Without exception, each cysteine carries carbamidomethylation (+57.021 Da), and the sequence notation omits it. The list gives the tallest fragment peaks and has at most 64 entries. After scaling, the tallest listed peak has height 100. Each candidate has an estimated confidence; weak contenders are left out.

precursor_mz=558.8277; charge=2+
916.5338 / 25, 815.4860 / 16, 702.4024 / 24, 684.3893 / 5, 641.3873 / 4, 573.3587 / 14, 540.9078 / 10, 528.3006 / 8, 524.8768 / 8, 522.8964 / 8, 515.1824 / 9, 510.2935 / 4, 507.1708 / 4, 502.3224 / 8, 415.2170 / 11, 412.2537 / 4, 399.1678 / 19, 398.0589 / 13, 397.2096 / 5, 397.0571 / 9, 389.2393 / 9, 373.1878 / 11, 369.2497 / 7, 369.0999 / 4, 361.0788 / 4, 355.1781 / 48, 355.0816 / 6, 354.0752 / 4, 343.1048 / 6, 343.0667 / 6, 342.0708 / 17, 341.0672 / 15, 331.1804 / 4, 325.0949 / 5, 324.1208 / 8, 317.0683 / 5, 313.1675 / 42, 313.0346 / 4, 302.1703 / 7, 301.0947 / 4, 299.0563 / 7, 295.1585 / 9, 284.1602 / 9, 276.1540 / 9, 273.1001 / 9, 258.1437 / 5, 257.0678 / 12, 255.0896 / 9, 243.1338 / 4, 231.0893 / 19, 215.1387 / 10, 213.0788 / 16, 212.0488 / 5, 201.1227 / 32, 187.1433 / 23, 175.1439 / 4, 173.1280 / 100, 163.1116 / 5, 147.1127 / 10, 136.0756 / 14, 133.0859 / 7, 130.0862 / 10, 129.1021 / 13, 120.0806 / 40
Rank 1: SLTLEALLEK
Confidence in the match: very high, 99%
Modifications: none
Calculated mass: 1115.6438 Da
Precursor error: -2.6 ppm
Explained intensity: 38%
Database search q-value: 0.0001
What each peak is:
916.5338 / 25 [y(8)+], 815.4860 / 16 [y(7)+], 702.4024 / 24 [y(6)+], 684.3893 / 5 [y(6)-H2O+], 641.3873 / 4 [n/a], 573.3587 / 14 [y(5)+], 540.9078 / 10 [n/a], 528.3006 / 8 [n/a], 524.8768 / 8 [n/a], 522.8964 / 8 [n/a], 515.1824 / 9 [n/a], 510.2935 / 4 [n/a], 507.1708 / 4 [n/a], 502.3224 / 8 [y(4)+], 415.2170 / 11 [internal TLEA], 412.2537 / 4 [n/a], 399.1678 / 19 [n/a], 398.0589 / 13 [n/a], 397.2096 / 5 [n/a], 397.0571 / 9 [n/a], 389.2393 / 9 [y(3)+], 373.1878 / 11 [n/a], 369.2497 / 7 [n/a], 369.0999 / 4 [n/a], 361.0788 / 4 [n/a], 355.1781 / 48 [n/a], 355.0816 / 6 [n/a], 354.0752 / 4 [n/a], 343.1048 / 6 [n/a], 343.0667 / 6 [n/a], 342.0708 / 17 [n/a], 341.0672 / 15 [n/a], 331.1804 / 4 [n/a], 325.0949 / 5 [n/a], 324.1208 / 8 [n/a], 317.0683 / 5 [n/a], 313.1675 / 42 [n/a], 313.0346 / 4 [n/a], 302.1703 / 7 [b(3)+], 301.0947 / 4 [n/a], 299.0563 / 7 [n/a], 295.1585 / 9 [n/a], 284.1602 / 9 [b(3)-H2O+], 276.1540 / 9 [y(2)+], 273.1001 / 9 [n/a], 258.1437 / 5 [y(2)-H2O+], 257.0678 / 12 [n/a], 255.0896 / 9 [n/a], 243.1338 / 4 [n/a], 231.0893 / 19 [n/a], 215.1387 / 10 [n/a], 213.0788 / 16 [n/a], 212.0488 / 5 [n/a], 201.1227 / 32 [b(2)+], 187.1433 / 23 [n/a], 175.1439 / 4 [n/a], 173.1280 / 100 [a(2)+], 163.1116 / 5 [n/a], 147.1127 / 10 [y(1)+], 136.0756 / 14 [n/a], 133.0859 / 7 [n/a], 130.0862 / 10 [y(1)-NH3+], 129.1021 / 13 [y(1)-H2O+], 120.0806 / 40 [n/a]

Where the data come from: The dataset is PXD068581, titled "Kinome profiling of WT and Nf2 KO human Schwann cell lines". The sample derives from Homo sapiens. Recorded for this sample: strain: hTERT ipn02.3 2lambda Schwann cell line; material: cultured Schwann cells; genotype: NF2 knockout; clone: NF2 knockout clone 3; medium: DMEM with 10% fetal bovine serum; extract: multiplexed kinase inhibitor bead (MIB) enrichment. Enzymatic digestion was performed using trypsin. Measured on Q Exactive HF (HCD).